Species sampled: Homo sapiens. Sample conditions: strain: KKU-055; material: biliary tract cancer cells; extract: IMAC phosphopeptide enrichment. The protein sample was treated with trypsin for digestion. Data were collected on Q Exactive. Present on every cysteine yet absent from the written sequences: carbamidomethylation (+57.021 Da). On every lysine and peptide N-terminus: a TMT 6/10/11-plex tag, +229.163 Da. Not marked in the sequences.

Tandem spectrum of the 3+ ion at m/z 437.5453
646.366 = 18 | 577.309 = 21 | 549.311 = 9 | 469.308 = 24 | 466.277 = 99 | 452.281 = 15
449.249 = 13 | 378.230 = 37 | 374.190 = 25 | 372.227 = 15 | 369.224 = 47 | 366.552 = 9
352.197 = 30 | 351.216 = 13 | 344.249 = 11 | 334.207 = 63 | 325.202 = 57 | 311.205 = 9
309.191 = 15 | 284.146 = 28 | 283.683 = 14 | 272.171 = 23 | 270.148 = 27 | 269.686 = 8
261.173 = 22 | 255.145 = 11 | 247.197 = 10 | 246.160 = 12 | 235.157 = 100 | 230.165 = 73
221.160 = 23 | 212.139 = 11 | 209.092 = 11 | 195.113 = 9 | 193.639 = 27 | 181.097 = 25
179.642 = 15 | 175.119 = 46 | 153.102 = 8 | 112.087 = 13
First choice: RT[Phospho]PT[Phospho]PPPR
Confidence: 99%
Chemical formula: C48[13C]4H90N15[15N]O19P2; Precursor error: -0.6 ppm; Bond coverage: 6 of 7; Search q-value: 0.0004; Source protein: Serine/arginine repetitive matrix protein 1 (SRRM1, Q8IYB3); Precursor neutral mass: 1309.614 Da; Order not shown by the fragments: P3-T4
Annotation:
646.366 = 18 y6-H3PO4 | 577.309 = 21 ? | 549.311 = 9 y5-H3PO4 | 469.308 = 24 b2-H3PO4 | 466.277 = 99 y4 | 452.281 = 15 ?
449.249 = 13 y4-NH3 | 378.230 = 37 ? | 374.190 = 25 b4-H3PO4++ | 372.227 = 15 ? | 369.224 = 47 y3 | 366.552 = 9 ?
352.197 = 30 y3-NH3 | 351.216 = 13 y3-H2O | 344.249 = 11 ? | 334.207 = 63 ? | 325.202 = 57 ? | 311.205 = 9 ?
309.191 = 15 ? | 284.146 = 28 b2++ | 283.683 = 14 b3-H3PO4++ | 272.171 = 23 y2 | 270.148 = 27 ? | 269.686 = 8 ?
261.173 = 22 ? | 255.145 = 11 y2-NH3 | 247.197 = 10 ? | 246.160 = 12 ? | 235.157 = 100 b2-H3PO4++ | 230.165 = 73 ?
221.160 = 23 ? | 212.139 = 11 ? | 209.092 = 11 ? | 195.113 = 9 int. PP | 193.639 = 27 b1++ | 181.097 = 25 ?
179.642 = 15 ? | 175.119 = 46 y1 | 153.102 = 8 ? | 112.087 = 13 Imm-R-NH3